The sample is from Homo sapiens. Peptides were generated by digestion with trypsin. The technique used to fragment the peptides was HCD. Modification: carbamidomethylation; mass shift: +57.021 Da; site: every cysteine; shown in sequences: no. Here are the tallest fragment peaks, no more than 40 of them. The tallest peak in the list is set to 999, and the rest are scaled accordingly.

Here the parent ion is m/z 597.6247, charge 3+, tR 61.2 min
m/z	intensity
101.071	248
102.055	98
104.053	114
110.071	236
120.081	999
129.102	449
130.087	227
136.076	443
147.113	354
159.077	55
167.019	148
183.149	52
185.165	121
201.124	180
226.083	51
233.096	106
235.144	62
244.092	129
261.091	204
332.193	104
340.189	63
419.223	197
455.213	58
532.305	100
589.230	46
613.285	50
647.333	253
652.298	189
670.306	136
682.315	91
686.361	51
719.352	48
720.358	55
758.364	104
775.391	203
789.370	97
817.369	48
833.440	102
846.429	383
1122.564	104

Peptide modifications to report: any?
Yes - deamidation on N4.

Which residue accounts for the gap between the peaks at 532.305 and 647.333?
A difference of 115.028 is observed; it matches aspartate (D), residue mass 115.027.

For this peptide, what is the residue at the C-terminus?
Lysine, K.

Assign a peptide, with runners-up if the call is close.
- PLEN(deam)GTGFQAQDISGQK (confidence 99%)

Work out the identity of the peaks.
101.071 [immonium Q] | 102.055 [immonium E] | 120.081 [immonium F] | 129.102 [y1-H2O+] | 130.087 [y1-NH3+] | 147.113 [y1+] | 159.077 [GT internal] | 183.149 [a2+] | 201.124 [IS internal] | 244.092 [QD internal] | 332.193 [y3+] | 340.189 [b3+] | 419.223 [y4+] | 455.213 [b4+] | 532.305 [y5+] | 613.285 [b6+] | 647.333 [y6+] | 652.298 [b7-H2O+] | 670.306 [b7+] | 758.364 [y7-NH3+] | 775.391 [y7+] | 789.370 [a8+] | 817.369 [b8+] | 846.429 [y8+]

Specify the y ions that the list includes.
y1, y3, y4, y5, y6, y7 and y8.